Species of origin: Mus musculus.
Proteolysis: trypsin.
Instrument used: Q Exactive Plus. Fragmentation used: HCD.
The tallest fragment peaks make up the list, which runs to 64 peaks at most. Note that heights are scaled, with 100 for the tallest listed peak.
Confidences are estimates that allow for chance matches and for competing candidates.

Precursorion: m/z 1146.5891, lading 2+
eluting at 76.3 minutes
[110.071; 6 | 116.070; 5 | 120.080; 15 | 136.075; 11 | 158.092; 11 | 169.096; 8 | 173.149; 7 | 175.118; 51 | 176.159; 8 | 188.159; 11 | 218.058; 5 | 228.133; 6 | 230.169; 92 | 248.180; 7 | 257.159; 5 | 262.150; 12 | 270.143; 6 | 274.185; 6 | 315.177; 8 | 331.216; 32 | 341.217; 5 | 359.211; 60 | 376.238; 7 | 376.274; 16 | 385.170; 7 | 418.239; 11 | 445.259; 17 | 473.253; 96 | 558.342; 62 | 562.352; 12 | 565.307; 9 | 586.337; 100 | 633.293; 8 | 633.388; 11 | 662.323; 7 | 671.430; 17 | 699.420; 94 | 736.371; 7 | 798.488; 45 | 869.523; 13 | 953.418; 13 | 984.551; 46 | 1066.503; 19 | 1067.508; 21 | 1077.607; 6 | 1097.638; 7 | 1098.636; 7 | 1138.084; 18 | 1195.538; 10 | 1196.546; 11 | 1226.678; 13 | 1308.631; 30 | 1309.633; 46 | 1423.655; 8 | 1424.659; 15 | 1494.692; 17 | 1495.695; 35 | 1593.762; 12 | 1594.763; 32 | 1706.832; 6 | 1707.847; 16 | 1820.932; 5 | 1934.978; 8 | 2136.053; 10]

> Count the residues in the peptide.
The peptide has 19 residues.

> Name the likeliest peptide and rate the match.
[+229.1629]-ENLLVADIELGC[+57.0215]GNFGSVR
Estimated confidence: 99%

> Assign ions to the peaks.
imm. F: 120.080
y1-NH3: 158.092
y1: 175.118
internal GC[+57.0215]: 218.058
internal NL: 228.133
cleaved tag: 230.169
y2-NH3: 257.159
y2: 274.185
a1: 331.216
internal NLL: 341.217
b1: 359.211
y4: 418.239
a2: 445.259
b2: 473.253
a3: 558.342
y5: 565.307
b3: 586.337
y6-NH3: 662.323
a4: 671.430
b4: 699.420
y7: 736.371
b5: 798.488
b6: 869.523
y9: 953.418
b7: 984.551
y10: 1066.503
y10 13C: 1067.508
b8: 1097.638
b8 13C: 1098.636
p-NH3²⁺: 1138.084
y11: 1195.538
y11 13C: 1196.546
b9: 1226.678
y12: 1308.631
y12 13C: 1309.633
y13: 1423.655
y14: 1494.692
y15: 1593.762
y16: 1706.832

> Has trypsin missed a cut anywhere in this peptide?
None were missed.